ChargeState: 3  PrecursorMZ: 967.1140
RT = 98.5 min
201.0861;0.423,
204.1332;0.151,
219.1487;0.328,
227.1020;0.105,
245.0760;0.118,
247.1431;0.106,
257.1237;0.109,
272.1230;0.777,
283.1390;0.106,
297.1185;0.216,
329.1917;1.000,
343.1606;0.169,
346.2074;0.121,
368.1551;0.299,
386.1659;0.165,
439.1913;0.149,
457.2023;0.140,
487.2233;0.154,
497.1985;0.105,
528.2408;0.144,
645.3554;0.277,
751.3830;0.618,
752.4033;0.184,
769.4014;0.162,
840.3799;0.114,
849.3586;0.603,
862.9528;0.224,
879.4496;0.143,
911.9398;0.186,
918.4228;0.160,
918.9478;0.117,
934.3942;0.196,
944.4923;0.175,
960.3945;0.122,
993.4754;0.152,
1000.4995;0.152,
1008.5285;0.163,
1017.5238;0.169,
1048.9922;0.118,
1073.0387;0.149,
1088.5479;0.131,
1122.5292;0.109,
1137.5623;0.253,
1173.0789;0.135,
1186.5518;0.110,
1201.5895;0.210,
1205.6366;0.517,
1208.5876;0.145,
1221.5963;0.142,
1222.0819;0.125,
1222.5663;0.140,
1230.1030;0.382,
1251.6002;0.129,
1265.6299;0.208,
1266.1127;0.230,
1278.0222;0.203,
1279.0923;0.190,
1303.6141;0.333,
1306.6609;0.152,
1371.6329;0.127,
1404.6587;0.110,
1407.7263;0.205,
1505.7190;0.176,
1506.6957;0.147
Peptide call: AAEAGGAEEQYGFLTTPTKQPGAQS[+79.9663]PGR
Confidence in the match: very high, 99%
Modifications: phosphorylation on S25
Chemical formula: C121H188N35O46P
Explained intensity: 62%
Bonds covered: 11 of 27
Assignments:
| m/z | ion |
|---|---|
| 329.1917 | y3 |
| 849.3586 | y8 |
| 1303.6141 | y12 |
| 1404.6587 | y13 |
| 1505.7190 | y14 |
| 911.9398 | y17^2 |
| 993.4754 | y18^2 |
| 1186.5518 | y21^2 |
| 1279.0923 | y24^2 |
| 272.1230 | b3 |
| 343.1606 | b4 |
| 457.2023 | b6 |
| 528.2408 | b7 |
| 751.3830 | y8-H3PO4 |
| 879.4496 | y9-H3PO4 |
| 960.3945 | y9-NH3 |
| 1205.6366 | y12-H3PO4 |
| 1407.7263 | y14-H3PO4 |
| 862.9528 | y17-H3PO4^2 |
| 944.4923 | y18-H3PO4^2 |
| 1008.5285 | y19-H3PO4^2 |
| 1048.9922 | y19-NH3^2 |
| 1073.0387 | y20-H3PO4^2 |
| 1137.5623 | y21-H3PO4^2 |
| 1173.0789 | y22-H3PO4^2 |
| 1201.5895 | y23-H3PO4^2 |
| 1230.1030 | y24-H3PO4^2 |
| 1265.6299 | y25-H3PO4^2 |
| 439.1913 | b6-H2O |
| 201.0861 | internal AE |
| 257.1237 | internal GAQ |
| 283.1390 | internal QPG |

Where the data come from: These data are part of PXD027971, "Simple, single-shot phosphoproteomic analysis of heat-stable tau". Species listed for the study: Macaca mulatta and Rattus norvegicus. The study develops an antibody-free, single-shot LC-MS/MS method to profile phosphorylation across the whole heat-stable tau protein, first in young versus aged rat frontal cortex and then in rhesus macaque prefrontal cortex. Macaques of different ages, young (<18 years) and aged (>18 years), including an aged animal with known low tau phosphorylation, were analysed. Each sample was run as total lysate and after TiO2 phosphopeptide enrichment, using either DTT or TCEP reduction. Heat-stable (boiled, high salt, beta-mercaptoethanol) brain lysate; DTT or TCEP reduction, iodoacetamide alkylation, trypsin digestion, C18 desalting; total or TiO2-enriched phosphopeptides; nanoAcquity C18 140 min gradient, Q Exactive Plus, top-20 DDA HCD. The sample: material: dorsolateral prefrontal cortex; time: 25.3 years of age; age group: aged; extract: heat-stable fraction, TiO2 phosphopeptide enrichment. The digesting enzyme was trypsin.